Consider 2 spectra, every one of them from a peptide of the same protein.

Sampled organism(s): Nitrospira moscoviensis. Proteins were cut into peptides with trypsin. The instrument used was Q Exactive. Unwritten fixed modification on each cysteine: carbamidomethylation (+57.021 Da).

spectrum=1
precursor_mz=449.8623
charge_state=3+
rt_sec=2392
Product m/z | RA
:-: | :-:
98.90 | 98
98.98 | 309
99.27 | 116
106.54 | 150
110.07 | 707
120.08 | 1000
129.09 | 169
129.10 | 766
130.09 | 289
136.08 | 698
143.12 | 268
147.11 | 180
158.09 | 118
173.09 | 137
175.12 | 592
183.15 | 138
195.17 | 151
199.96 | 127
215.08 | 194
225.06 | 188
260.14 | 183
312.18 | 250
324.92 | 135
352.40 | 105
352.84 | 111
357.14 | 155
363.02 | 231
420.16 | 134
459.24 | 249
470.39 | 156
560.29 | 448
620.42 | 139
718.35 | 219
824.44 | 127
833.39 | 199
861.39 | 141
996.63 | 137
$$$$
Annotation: y1 = 175.12, y2 = 312.18, y3 = 459.24, y4 = 560.29, y6 = 718.35, y7 = 833.39, y1-NH3 = 158.09, immonium H = 110.07, immonium F = 120.08, immonium Y = 136.08
Proposed peptide: M[+15.9949]GFYDGTTFHR, 0.99

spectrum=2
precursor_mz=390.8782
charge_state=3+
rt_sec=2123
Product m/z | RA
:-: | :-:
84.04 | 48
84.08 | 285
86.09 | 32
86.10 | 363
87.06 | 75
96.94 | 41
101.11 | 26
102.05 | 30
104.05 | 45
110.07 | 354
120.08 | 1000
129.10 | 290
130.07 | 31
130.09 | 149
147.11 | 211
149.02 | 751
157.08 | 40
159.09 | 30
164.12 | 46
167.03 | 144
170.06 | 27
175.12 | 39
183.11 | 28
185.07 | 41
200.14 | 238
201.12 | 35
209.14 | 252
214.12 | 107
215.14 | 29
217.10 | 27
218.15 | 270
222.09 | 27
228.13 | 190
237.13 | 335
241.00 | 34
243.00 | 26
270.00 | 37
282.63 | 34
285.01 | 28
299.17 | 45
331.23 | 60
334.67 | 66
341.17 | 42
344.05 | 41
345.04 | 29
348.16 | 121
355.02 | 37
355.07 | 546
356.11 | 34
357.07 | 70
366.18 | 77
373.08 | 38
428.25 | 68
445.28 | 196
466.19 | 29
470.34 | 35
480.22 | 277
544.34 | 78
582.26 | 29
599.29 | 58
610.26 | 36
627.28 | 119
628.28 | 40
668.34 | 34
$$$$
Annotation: y1 = 147.11, y2 = 218.15, y3 = 331.23, y4 = 445.28, y5 = 544.34, b2 = 237.13, b3 = 366.18, b4 = 480.22, b5 = 627.28, y1-H2O = 129.10, y1-NH3 = 130.09, y2-H2O = 200.14, y2-NH3 = 201.12, y4-NH3 = 428.25, b3-H2O = 348.16, b5-NH3 = 610.26, a2 = 209.14, int VN = 214.12, int NL = 228.13, int NLA = 299.17, immonium E-H2O = 84.04, immonium K-NH3 = 84.08, immonium L/I = 86.10, immonium N = 87.06, immonium K = 101.11, immonium E = 102.05, immonium H = 110.07, immonium F = 120.08
Proposed peptide: HVENFVNLAK, 0.99

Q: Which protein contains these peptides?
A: Peptidyl-prolyl cis-trans isomerase (ppiC, A0A0K2GG93).

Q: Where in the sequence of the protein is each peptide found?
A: HVENFVNLAK (48-57), MGFYDGTTFHR (58-68).

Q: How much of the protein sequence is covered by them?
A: Coverage = 21/188 residues = 11%.